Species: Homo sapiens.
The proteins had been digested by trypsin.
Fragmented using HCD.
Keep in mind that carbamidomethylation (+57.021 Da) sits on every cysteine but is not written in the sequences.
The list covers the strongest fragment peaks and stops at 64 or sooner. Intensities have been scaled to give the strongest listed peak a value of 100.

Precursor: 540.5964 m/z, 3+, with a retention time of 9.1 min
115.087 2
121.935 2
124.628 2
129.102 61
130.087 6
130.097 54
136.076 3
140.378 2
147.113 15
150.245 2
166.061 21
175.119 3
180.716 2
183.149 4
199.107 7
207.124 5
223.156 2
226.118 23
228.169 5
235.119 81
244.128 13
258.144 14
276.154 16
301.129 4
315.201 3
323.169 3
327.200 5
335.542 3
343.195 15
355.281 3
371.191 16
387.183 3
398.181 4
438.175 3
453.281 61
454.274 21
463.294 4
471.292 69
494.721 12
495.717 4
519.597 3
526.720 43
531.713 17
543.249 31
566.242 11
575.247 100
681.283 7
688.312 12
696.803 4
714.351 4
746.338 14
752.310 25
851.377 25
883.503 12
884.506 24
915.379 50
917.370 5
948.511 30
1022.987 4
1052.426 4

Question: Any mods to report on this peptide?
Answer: Yes, the peptide has oxidation on M10.

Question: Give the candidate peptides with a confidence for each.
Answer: KVKDPHYAEM[Oxidation]EEK
Probability correct: 99%

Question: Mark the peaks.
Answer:
| m/z | ion |
|---|---|
| 129.10 | y1-H2O |
| 130.09 | y1-NH3 |
| 136.08 | Imm-Y |
| 147.11 | y1 |
| 207.12 | int(PH-CO) |
| 228.17 | b2 |
| 235.12 | int(PH) |
| 244.13 | int(KD) |
| 258.14 | y2-H2O |
| 276.15 | y2 |
| 301.13 | int(HY) |
| 343.20 | int(VKD) |
| 387.18 | y3-H2O |
| 398.18 | int(PHY) |
| 453.28 | b4-H2O |
| 471.29 | b4 |
| 494.72 | y8-CH4SO 2+ |
| 526.72 | y8 2+ |
| 543.25 | y9-CH4SO 2+ |
| 566.24 | y9-H2O 2+ |
| 575.25 | y9 2+ |
| 681.28 | y5 |
| 688.31 | y6-CH4SO |
| 696.80 | y11 2+ |
| 746.34 | y12 2+ |
| 752.31 | y6 |
| 851.38 | y7-CH4SO |
| 915.38 | y7 |
| 1052.43 | y8 |